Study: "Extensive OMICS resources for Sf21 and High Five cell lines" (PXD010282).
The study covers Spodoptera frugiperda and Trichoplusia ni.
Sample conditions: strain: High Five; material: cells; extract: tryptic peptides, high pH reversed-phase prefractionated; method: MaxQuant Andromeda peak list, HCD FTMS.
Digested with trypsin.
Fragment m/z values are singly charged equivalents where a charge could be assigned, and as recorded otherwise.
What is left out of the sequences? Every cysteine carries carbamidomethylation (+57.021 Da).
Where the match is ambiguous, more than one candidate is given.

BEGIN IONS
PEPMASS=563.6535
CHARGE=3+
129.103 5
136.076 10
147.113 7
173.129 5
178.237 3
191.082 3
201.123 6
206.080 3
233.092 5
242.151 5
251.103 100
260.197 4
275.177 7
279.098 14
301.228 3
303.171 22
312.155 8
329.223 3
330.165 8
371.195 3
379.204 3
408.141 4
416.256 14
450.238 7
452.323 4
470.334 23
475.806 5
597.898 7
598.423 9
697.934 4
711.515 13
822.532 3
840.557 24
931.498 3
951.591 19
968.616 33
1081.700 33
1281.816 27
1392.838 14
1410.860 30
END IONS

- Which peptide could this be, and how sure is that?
  DYESLLQEIKPLLK
Estimated confidence: 0.99
Other candidates: -

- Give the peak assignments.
  129.103 y1-H2O, 136.076 imm Y, 147.113 y1, 173.129 internal SL-CO, 201.123 internal SL, 242.151 internal LQ, 251.103 a2, 260.197 y2, 279.098 b2, 312.155 internal ESL-H2O, 330.165 internal ESL, 371.195 internal LQE, 408.141 b3, 452.323 y4-H2O, 470.334 y4, 475.806 y8-H2O 2+, 597.898 y10 2+, 711.515 y6, 840.557 y7, 951.591 y8-NH3, 968.616 y8, 1081.700 y9, 1281.816 y11, 1392.838 y12-H2O, 1410.860 y12

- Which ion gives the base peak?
  The peak at m/z 251.103 is a2: the first 2 residues (DY), charge 1+, minus CO.